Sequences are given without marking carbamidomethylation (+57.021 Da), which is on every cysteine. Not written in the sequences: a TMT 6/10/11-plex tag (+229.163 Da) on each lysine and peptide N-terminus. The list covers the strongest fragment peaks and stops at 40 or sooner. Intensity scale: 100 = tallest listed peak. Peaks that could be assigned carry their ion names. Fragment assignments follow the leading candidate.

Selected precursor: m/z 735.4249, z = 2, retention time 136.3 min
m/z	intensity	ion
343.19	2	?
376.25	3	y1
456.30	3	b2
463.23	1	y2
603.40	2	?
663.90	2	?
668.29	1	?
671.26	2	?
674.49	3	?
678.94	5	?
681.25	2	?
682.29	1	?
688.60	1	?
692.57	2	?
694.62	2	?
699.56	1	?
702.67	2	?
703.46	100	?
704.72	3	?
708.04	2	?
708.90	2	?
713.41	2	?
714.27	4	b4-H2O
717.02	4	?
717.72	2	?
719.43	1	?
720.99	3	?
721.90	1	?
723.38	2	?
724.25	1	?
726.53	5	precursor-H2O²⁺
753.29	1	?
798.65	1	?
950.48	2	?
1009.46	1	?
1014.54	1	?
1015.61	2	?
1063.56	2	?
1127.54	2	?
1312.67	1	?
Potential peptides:
* LLFEM[Oxidation]QSK - 0.90
PTMs: oxidation on M5; Theoretical neutral mass: 1468.8365 Da; Error: -0.9 ppm; Share of listed intensity explained: 8%; Bonds covered: 3 of 7; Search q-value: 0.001; Protein's organism: Mus musculus; Neutral mass: 1468.835 Da; Residues whose order the peaks leave open: L1-L2, F3-Q6

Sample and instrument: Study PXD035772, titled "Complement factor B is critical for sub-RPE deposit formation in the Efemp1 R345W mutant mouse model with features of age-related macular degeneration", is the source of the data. Taxon: Mus musculus. Enzyme: trypsin. Fragmentation by CID; spectra measured on Orbitrap Fusion Lumos. Expect fragment mass errors of up to 0.5 m/z.